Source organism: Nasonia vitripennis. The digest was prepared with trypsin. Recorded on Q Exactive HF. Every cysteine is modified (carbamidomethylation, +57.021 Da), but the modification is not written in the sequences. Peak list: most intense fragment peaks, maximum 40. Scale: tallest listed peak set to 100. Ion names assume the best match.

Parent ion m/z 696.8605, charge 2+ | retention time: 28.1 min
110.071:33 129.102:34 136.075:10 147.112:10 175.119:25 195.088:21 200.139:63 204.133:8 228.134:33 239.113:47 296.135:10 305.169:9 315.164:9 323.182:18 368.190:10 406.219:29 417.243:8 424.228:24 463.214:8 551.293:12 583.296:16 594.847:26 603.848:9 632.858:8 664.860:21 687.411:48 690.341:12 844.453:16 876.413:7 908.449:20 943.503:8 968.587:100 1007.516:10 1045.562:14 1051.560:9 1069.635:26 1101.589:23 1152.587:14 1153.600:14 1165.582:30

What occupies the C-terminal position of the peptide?
R, that is, arginine.

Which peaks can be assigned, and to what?
175.119	y1 +R
417.243	y3 +IE
908.449	y7
1007.516	y8 +V
1165.582	y10 +SA
583.296	y10^2
228.134	b2 +NI
315.164	b3 +S
844.453	y7-CH4SO
1101.589	y10-CH4SO
551.293	y10-CH4SO^2
368.190	b4-H2O
200.139	a2
664.860	prec-CH4SO^2

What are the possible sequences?
1. NISAVTM[Oxidation]KDIER, probability 99%
Probably co-isolated: KGHTPSQIGVVLR, charge 2, m/z 696.41; its peaks: b3 323.182, b4 424.228, y9 968.587, y10 1069.635